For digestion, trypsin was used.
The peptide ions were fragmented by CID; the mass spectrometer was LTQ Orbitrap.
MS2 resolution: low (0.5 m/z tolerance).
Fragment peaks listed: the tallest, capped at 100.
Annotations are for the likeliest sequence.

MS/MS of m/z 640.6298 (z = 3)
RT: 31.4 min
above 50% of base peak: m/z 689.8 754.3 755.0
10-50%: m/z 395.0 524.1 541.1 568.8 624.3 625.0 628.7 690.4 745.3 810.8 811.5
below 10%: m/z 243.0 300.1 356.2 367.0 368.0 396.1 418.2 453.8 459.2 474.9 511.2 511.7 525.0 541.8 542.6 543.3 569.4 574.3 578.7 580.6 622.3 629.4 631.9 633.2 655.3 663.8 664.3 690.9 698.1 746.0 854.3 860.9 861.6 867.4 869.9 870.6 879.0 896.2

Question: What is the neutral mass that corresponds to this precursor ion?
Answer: It is 1918.868 Da, since (m/z − 1.00728) × 3 gives that value.

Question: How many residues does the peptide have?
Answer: Its length is 16 residues.

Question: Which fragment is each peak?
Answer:
- y8++, 511.2
- y9++, 568.8
- y10++, 633.2
- y11++, 689.8
- y12++, 754.3
- y13++, 810.8
- y13+++, 541.1
- y14+++, 578.7
- b15++, 869.9
- y10-H2O++, 624.3
- y12-H2O++, 745.3
- b15-H2O++, 860.9

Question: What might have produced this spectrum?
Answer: EGLIELEDDAHHIEHY
Estimated confidence: near certain

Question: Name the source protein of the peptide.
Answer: DNA protection during starvation protein (dps, Q9HMP7, Halobacterium salinarum), residues 154 to 169.